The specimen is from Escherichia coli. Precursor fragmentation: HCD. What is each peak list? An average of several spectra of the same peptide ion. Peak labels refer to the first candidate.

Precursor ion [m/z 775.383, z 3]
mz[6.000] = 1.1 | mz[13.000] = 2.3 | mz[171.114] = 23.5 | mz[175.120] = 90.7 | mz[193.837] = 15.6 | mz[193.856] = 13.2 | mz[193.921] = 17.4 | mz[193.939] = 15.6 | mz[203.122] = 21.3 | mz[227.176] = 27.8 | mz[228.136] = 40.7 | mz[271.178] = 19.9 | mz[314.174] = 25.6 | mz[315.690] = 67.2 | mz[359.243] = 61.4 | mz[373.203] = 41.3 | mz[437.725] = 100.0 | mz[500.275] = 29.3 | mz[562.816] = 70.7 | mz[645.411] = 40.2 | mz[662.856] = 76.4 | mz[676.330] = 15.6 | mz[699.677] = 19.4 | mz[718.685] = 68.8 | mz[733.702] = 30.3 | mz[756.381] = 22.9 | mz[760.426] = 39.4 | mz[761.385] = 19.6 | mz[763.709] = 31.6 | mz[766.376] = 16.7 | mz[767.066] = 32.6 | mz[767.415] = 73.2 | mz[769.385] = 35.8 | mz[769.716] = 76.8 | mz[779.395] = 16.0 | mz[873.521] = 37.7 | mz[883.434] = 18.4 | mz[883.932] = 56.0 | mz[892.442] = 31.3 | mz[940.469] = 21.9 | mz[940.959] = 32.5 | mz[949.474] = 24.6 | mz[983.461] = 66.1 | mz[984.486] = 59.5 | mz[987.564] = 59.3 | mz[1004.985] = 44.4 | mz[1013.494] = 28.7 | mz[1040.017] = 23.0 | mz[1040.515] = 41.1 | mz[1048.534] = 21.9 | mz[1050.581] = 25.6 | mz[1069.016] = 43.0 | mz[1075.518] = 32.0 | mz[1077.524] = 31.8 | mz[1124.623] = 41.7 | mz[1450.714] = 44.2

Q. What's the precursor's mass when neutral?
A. 2323.127 Da, i.e. (m/z − 1.00728) × 3.

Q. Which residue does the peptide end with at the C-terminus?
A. That is arginine (R).

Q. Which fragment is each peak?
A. y1 +R (175.12) | y3 +AL (359.24) | y5^2+ +RD (315.69) | y6^2+ +D (373.20) | y7^2+ +E (437.73) | y14^2+ (779.40) | y16^2+ +PE (892.44) | y17^2+ +N (949.47) | y19^2+ +GA (1013.49) | y20^3+ +A (699.68) | y21^2+ +G (1077.52) | y21^3+ (718.69) | y22^3+ +L (756.38) | b2 +GL (171.11) | b3 +G (228.14) | b16 (1450.71) | b20^2+ (983.46) | b22^2+ +AL (1075.52) | y2-NH3 (271.18) | y16-H2O^2+ (883.43) | y16-NH3^2+ (883.93) | y17-H2O^2+ (940.47) | y17-NH3^2+ (940.96) | y19-NH3^2+ (1004.99) | y20-H2O^2+ (1040.02) | y21-NH3^2+ (1069.02) | parent-H2O^3+ (769.39) | parent-NH3^3+ (769.72) | y20-H2O^2+ M+1 (1040.52)

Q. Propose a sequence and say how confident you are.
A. GLGAGANPEVGRNAADEDRDALR 99%